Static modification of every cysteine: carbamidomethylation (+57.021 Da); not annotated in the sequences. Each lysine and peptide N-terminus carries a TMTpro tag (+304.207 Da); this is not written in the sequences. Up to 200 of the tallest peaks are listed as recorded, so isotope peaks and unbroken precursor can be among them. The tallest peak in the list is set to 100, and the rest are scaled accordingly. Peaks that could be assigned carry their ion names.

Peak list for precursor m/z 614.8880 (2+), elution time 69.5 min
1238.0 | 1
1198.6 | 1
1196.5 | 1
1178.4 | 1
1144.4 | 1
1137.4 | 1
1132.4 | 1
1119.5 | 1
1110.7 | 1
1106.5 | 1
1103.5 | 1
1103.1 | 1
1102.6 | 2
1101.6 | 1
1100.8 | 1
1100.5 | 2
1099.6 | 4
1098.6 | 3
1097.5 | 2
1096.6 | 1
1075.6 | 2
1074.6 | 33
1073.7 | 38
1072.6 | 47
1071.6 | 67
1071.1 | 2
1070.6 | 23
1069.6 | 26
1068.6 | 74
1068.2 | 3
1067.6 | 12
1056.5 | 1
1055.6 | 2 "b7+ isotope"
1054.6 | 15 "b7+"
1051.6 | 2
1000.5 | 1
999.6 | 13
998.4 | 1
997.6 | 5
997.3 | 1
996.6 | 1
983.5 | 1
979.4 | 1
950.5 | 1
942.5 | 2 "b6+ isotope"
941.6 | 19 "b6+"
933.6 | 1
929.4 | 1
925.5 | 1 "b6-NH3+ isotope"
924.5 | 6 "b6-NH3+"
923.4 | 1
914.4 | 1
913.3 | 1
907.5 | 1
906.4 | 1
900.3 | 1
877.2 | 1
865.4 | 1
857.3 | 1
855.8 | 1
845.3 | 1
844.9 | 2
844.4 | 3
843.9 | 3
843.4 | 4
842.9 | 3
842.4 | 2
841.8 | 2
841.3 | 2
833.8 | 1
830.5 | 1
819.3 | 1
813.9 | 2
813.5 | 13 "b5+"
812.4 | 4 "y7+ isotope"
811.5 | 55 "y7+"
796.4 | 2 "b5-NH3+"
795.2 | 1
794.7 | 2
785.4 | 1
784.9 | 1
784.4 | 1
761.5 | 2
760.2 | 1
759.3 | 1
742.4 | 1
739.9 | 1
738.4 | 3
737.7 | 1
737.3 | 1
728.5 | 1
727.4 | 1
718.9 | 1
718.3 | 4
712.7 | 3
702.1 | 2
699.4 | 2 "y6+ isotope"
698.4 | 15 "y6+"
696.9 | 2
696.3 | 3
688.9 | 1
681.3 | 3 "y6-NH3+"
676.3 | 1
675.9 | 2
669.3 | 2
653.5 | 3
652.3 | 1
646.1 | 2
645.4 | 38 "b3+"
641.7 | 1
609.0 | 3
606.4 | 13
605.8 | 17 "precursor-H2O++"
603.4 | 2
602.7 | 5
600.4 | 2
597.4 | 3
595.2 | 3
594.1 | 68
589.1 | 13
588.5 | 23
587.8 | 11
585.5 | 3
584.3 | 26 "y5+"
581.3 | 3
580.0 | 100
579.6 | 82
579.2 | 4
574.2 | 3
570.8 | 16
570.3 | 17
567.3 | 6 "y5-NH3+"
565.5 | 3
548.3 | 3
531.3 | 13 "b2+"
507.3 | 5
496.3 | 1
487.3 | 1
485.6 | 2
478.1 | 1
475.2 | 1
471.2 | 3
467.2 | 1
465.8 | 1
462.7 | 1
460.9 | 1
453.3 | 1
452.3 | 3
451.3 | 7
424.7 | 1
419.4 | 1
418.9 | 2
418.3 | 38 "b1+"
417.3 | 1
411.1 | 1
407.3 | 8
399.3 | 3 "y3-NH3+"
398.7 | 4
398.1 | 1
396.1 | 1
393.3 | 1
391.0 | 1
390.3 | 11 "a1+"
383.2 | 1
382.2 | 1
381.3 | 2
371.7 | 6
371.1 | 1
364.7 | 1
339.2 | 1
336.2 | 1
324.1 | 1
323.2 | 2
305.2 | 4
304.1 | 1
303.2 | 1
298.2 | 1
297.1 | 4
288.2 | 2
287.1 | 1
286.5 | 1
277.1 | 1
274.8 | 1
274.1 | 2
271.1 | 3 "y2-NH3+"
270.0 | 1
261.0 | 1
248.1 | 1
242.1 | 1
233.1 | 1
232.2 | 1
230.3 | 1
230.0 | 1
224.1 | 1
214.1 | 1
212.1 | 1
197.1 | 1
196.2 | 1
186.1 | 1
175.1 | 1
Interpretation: ILNPAQLR
Estimated confidence: very high, 99%
Modifications: only the fixed ones
Matched intensity: 24%
Cleavages seen: 6 of 7
Precursor neutral mass: 1227.761 Da
Stretches of unproven order: P4-A5

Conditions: Sample species: Streptomyces formicae. Recorded for this sample: material: whole-cell biomass; medium: SFM agar; time: 5 days growth. Digestion of the proteins employed trypsin. Setup: Orbitrap Eclipse, CID. Fragment m/z values are accurate only to about 0.5.